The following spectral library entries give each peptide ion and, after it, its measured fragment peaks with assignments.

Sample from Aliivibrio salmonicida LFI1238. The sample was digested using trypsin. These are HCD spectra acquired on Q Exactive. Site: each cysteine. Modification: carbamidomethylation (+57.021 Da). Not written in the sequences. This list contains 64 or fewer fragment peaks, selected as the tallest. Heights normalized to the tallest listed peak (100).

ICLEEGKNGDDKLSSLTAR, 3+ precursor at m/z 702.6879
147.11 : 10;
155.12 : 4;
157.13 : 7;
159.09 : 9;
175.12 : 25 = y1;
183.11 : 10 = int. LS-H2O;
186.12 : 18 = int. GK;
187.07 : 8 = int. EG;
201.12 : 4 = int. LS;
215.14 : 14 = int. LT;
219.08 : 10;
226.12 : 11;
240.07 : 7;
243.13 : 11 = int. LE;
244.13 : 7 = int. DK;
246.13 : 55 = a2;
246.16 : 14 = y2;
257.09 : 23;
274.12 : 100 = b2;
285.13 : 8;
290.12 : 7;
296.20 : 12;
301.11 : 8;
347.20 : 13 = y3;
387.20 : 13 = b3;
403.16 : 9 = int. CLE;
438.27 : 13 = y8++;
460.29 : 8 = y4;
495.78 : 15 = y9++;
511.29 : 7;
532.21 : 8 = int. CLEE;
547.32 : 26 = y5;
581.29 : 4;
596.31 : 8;
611.65 : 7 = y17+++;
630.32 : 4 = y12-NH3++;
634.35 : 89 = y6;
638.83 : 10 = y12++;
639.33 : 13 = y12++ isotope;
664.99 : 21 = y18+++;
728.35 : 4;
731.39 : 34 = y14++;
747.43 : 61 = y7;
778.38 : 9;
786.90 : 18 = y15-H2O++;
795.91 : 26 = y15++;
842.90 : 8;
844.38 : 4;
851.42 : 20 = y16-H2O++;
860.43 : 31 = y16++;
875.53 : 17 = y8;
907.97 : 4 = y17-H2O++;
908.46 : 10 = y17-NH3++;
916.97 : 69 = y17++;
925.44 : 9;
973.42 : 6;
988.48 : 10;
990.56 : 19 = y9;
996.99 : 26 = y18++;
1086.51 : 8;
1113.67 : 7;
1116.50 : 7 = b10;
1162.61 : 18 = y11;
1276.65 : 31 = y12
How sure: 99%